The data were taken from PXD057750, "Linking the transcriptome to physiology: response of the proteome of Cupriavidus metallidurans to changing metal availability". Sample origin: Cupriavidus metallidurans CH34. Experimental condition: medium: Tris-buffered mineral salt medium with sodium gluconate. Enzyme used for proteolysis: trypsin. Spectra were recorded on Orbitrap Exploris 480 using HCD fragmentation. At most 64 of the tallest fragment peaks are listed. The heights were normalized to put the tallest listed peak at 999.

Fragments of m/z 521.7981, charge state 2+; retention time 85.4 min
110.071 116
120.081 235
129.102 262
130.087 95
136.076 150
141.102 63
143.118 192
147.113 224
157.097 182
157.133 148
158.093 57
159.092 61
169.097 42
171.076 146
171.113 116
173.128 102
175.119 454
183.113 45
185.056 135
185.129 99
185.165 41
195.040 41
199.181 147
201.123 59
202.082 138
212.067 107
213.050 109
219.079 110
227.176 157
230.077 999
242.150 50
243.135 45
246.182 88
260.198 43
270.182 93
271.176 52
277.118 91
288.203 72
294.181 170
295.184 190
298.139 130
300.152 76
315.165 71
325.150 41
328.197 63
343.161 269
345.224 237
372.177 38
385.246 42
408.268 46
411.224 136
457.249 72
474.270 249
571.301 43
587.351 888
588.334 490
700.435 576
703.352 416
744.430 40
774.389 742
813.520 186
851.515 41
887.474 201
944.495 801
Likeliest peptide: DNLILEGIR 99%
PTMs: none; Chemical formula: C45H79N13O15; Precursor error: -0.2 ppm; Cleavages seen: 7 of 8; Protein match: D-amino-acid transaminase, aminotransferase class IV ( D-alanine transaminase) (dat, Q1LL48); Location: 200-208; Species: Cupriavidus metallidurans; Order not fixed by the main ion series: D1-N2
Peaks accounted for: internal GI-CO at 143.118, y1-NH3 at 158.093, internal GI at 171.113, y1 at 175.119, internal LI-CO at 199.181, a2 at 202.082, b2-H2O at 212.067, b2-NH3 at 213.050, internal LI at 227.176, b2 at 230.077, internal LE at 243.135, y2-NH3 at 271.176, y2 at 288.203, y5++ at 294.181, a3 at 315.165, b3-H2O at 325.150, y3-NH3 at 328.197, b3 at 343.161, y3 at 345.224, y4 at 474.270, y5 at 587.351, y6 at 700.435, y7 at 813.520
Further peaks fit a co-eluting peptide: VGLADNWLR/2 at m/z 522.28, with b2 at 157.097, b3 at 270.182, y5 at 703.352, y6 at 774.389, y7 at 887.474, y8 at 944.495